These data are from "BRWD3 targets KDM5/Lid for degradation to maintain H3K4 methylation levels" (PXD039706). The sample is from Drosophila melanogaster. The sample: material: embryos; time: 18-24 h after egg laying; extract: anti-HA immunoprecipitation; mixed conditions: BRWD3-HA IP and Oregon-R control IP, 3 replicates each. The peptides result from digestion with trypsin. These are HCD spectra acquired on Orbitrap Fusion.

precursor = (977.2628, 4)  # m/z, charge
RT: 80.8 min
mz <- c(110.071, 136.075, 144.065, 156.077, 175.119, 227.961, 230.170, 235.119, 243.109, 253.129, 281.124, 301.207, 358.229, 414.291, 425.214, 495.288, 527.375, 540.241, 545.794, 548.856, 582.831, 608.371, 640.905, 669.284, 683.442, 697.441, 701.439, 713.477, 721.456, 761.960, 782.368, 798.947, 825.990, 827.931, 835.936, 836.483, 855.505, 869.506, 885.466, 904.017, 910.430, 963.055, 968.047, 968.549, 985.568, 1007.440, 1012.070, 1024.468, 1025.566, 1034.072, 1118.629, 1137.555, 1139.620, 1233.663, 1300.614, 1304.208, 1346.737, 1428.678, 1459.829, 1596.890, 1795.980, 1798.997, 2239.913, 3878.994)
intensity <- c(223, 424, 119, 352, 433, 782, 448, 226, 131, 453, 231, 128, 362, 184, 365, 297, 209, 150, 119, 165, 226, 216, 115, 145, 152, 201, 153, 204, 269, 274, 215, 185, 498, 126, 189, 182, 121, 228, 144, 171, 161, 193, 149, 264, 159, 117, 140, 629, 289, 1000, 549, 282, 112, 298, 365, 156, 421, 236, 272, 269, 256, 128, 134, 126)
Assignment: (+229.16)-AILSVVQRPSIEQSSQNPNSLQYINQLEDYSR
Estimated confidence: confident, 99%
Modifications: a TMT 6/10/11-plex tag on the N-terminus; Molecular formula: C166[13C]4H274N47[15N]O57; Calculated mass: 3905.0122 Da; Mass error: +2.5 ppm; Bond coverage: 21 of 31; Organism: Drosophila melanogaster
Annotation:
* 175.12 = y(1)
* 425.21 = y(3)
* 540.24 = y(4)
* 669.28 = y(5)
* 782.37 = y(6)
* 910.43 = y(7)
* 1024.47 = y(8)
* 1137.56 = y(9)
* 1300.61 = y(10)
* 1428.68 = y(11)
* 301.21 = b(1)
* 414.29 = b(2)
* 527.38 = b(3)
* 713.48 = b(5)
* 548.86 = b(8)^2
* 697.44 = b(11)^2
* 761.96 = b(12)^2
* 825.99 = b(13)^2
* 869.51 = b(14)^2
* 1034.07 = b(17)^2
* 1139.62 = b(19)^2
* 1007.44 = y(8)-NH3
* 904.02 = b(15)-H2O^2
* 968.05 = b(16)-H2O^2
* 1025.57 = b(17)-NH3^2
* 243.11 = int(QN)
* 136.08 = imm Y
* 230.17 = intact tag
* 968.55 = b(16)-H2O^2+i